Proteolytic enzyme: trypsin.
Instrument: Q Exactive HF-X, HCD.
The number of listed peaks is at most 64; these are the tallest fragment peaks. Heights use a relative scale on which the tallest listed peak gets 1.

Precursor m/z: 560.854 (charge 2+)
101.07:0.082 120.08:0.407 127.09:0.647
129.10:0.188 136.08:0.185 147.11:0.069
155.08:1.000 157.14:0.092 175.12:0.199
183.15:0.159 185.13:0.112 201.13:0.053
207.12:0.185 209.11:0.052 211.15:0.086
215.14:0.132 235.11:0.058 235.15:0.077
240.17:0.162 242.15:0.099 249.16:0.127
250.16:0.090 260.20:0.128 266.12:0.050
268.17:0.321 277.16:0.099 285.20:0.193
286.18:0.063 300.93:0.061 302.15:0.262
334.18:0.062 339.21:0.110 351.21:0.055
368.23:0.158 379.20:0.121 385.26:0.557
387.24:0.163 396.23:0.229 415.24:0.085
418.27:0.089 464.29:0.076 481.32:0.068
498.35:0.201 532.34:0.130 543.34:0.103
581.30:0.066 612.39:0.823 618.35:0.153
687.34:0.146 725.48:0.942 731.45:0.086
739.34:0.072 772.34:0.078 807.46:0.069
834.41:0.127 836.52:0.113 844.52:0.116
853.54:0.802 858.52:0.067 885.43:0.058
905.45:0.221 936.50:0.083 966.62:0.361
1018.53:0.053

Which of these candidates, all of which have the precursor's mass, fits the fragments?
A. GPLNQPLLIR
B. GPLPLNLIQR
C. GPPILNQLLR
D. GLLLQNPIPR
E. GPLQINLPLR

The answer is E.

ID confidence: 99%
Peak assignments: imm Q = 101.07; a(2) = 127.09; b(2) = 155.08; y(1) = 175.12; int. PL-28 = 183.15; int. PL = 211.15; a(3) = 240.17; int. LQ = 242.15; b(3)-18 = 250.16; b(3) = 268.17; int. PLQ = 339.21; y(3)-17 = 368.23; b(4)-17 = 379.20; y(3) = 385.26; b(4) = 396.23; y(4)-17 = 481.32; y(4) = 498.35; y(9)^2+ = 532.34; y(5) = 612.39; y(6) = 725.48; y(7)-17 = 836.52; y(7) = 853.54; y(8) = 966.62